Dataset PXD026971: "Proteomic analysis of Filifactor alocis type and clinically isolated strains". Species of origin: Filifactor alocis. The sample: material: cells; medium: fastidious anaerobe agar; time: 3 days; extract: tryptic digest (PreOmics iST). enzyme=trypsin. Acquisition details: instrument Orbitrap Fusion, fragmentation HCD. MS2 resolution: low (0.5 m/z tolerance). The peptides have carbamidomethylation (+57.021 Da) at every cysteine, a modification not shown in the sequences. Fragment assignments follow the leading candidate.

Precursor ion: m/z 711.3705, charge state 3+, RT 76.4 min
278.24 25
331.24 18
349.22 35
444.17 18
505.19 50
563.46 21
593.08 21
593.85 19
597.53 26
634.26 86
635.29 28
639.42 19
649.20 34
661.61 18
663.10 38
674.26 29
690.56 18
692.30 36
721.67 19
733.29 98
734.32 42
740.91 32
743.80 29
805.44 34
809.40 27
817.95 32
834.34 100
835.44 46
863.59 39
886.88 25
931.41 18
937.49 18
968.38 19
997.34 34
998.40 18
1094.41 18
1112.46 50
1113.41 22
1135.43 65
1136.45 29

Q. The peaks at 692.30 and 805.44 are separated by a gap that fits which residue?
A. Subtraction gives 113.14, which matches the residue mass of leucine or isoleucine (L/I) (113.08).

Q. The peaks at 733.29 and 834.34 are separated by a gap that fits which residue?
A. A gap of 101.05 fits threonine (T), residue mass 101.05.

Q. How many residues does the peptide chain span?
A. 20 residues long.

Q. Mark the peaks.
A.
y2	278.24
y3	349.22
y5	505.19
y6	634.26
y7	733.29
y8	834.34
y9	997.34
y10	1112.46
b4	444.17
b6	692.30
b7	805.44
b11	1135.43
y10-H2O	1094.41
b6-H2O	674.26
b9-H2O	931.41
b14-H2O^2+	740.91
b3 or y3-H2O	331.24
y6 isotope	635.29
y7 isotope	734.32
y8 isotope	835.44
y9 isotope	998.40
y10 isotope	1113.41
b11 isotope	1136.45

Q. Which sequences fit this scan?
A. KTTIFTLGSADYTVEGVAMK - 0.99

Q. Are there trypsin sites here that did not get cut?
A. 1 found, after K1.

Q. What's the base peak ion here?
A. m/z 834.34 = y8; the last 8 residues (TVEGVAMK), charge 1+.

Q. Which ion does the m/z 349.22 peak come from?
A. Identity of m/z 349.22: y3 - the last 3 residues (AMK), charge 1+.